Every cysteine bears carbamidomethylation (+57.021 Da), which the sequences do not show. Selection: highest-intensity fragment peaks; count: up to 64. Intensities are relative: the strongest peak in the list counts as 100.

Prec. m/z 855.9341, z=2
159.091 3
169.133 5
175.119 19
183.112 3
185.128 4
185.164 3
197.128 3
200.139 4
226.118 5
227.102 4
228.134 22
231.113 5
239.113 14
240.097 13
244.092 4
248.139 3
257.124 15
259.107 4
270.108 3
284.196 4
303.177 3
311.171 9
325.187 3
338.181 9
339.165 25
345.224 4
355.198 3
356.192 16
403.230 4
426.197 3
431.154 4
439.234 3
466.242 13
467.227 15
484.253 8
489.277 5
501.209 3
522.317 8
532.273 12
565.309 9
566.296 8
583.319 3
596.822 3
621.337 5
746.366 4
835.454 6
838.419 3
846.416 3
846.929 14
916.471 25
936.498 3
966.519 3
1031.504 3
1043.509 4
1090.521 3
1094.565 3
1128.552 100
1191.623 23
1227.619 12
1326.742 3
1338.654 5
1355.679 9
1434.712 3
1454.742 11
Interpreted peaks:
m/z 175.119: y1 +R
m/z 403.230: y3 +VE
m/z 532.273: y4 +E
m/z 746.366: y6 +VD
m/z 916.471: y8 +GL
m/z 1031.504: y9 +D
m/z 1128.552: y10 +P
m/z 1227.619: y11 +V
m/z 1355.679: y12 +Q
m/z 1454.742: y13 +V
m/z 257.124: b2 +QQ
m/z 356.192: b3 +V
m/z 484.253: b4 +Q
m/z 583.319: b5 +V
m/z 1338.654: y12-NH3
m/z 239.113: b2-H2O
m/z 240.097: b2-NH3
m/z 338.181: b3-H2O
m/z 339.165: b3-NH3
m/z 466.242: b4-H2O
m/z 467.227: b4-NH3
m/z 565.309: b5-H2O
m/z 566.296: b5-NH3
m/z 846.929: precursor-H2O 2+
m/z 169.133: internal-VP-CO
m/z 197.128: internal-VP
m/z 200.139: internal-QV-CO
m/z 228.134: internal-QV
m/z 270.108: internal-PDG
m/z 325.187: internal-QVP
Peptide matches:
1. QQVQVPDGLVDEVER (99%)
PTMs: none
Molecular formula: C72H119N21O27
Intensity explained: 73%
Bond coverage: 10 of 14
Organism: Ruegeria pomeroyi
Residues the ladder does not order: G8-L9, V10-D11, V13-E14

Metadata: Species listed for the study: Alteromonas macleodii and Ruegeria pomeroyi DSS-3. Sample details: strain: DSS-3; material: cells; medium: acetate. enzyme=trypsin. Measured on Orbitrap Fusion.